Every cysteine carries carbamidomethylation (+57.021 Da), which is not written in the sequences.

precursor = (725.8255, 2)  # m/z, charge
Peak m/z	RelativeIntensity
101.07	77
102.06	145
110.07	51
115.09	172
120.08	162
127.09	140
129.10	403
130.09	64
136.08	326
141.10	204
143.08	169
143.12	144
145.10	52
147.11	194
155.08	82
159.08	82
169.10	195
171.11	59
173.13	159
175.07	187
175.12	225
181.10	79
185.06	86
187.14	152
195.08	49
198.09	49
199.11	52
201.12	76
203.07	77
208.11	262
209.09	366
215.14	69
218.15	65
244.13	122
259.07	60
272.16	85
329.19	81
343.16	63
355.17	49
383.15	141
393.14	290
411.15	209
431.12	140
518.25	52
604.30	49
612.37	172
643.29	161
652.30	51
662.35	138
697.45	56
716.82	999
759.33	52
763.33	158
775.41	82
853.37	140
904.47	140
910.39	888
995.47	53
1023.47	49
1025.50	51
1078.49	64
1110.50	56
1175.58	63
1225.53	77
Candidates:
#1 QPDSIGGTRFEDE [99%]
PTMs: none
Formula: C60H91N17O25
Precursor error: -0.5 ppm
Intensity explained: 38%
Backbone bonds with an ion: 6 of 12
From protein: Uncharacterized protein (PANT1444_LOCUS20985, A0A7S0I590)
Residues: 120-132
Order not fixed by the main ion series: Q1-P2, G7-D12
Ions assigned: a1 at 101.07 | E immonium at 102.06 | F immonium at 120.08 | b2-H2O at 208.11 | b2-NH3 at 209.09 | b4-NH3 at 411.15 | b12-H2O++ at 643.29 | b12++ at 652.30 | precursor-H2O++ at 716.82 | y7 at 853.37 | y8 at 910.39 | y9 at 1023.47 | y10 at 1110.50 | y11 at 1225.53

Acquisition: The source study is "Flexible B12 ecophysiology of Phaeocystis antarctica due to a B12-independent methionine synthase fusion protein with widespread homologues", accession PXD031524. Taxonomy: Phaeocystis antarctica. The digestion used trypsin. Note that the instrument was Q Exactive.